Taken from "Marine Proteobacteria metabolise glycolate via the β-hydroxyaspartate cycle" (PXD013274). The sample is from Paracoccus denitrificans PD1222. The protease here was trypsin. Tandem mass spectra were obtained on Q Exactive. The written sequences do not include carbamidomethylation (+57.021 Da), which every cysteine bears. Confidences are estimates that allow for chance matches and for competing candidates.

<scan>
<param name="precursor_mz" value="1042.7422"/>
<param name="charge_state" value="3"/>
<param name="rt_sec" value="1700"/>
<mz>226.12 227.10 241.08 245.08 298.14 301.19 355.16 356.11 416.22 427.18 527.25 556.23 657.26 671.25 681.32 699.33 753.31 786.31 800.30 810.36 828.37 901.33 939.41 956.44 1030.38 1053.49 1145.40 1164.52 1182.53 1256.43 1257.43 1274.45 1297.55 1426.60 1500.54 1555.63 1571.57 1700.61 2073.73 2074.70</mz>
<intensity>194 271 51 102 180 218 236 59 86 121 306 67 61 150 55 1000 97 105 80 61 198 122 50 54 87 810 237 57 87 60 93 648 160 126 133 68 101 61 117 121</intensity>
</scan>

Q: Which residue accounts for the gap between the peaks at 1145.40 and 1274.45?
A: That is a gap of 129.05, so it matches glutamate (E) (residue mass 129.04).

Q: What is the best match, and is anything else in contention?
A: FENHEEDEDEPEAEEDEPQEPGEDGPK
Confidence: secure, 99%
Close rivals: none close

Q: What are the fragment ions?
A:
y7: 699.33
y10: 1053.49
b10: 1274.45
y10(2+): 527.25
internal EP: 227.10
b9: 1145.40
internal EPQ: 355.16
y3: 301.19
y8: 828.37
internal PQ: 226.12
internal PEA: 298.14
y12: 1297.55
internal PEAEED: 671.25
b12: 1500.54
y13: 1426.60
b7: 901.33
internal EPEA: 427.18
b17: 2073.73
b6: 786.31
internal ED: 245.08
b13: 1571.57
b10-NH3: 1257.43
b8: 1030.38
y11: 1182.53
y4: 416.22
y14: 1555.63
internal PEAEE: 556.23
y8-H2O: 810.36
b14: 1700.61
b5: 657.26
b10-H2O: 1256.43
y11-H2O: 1164.52
y7-H2O: 681.32
y9: 956.44
y9-NH3: 939.41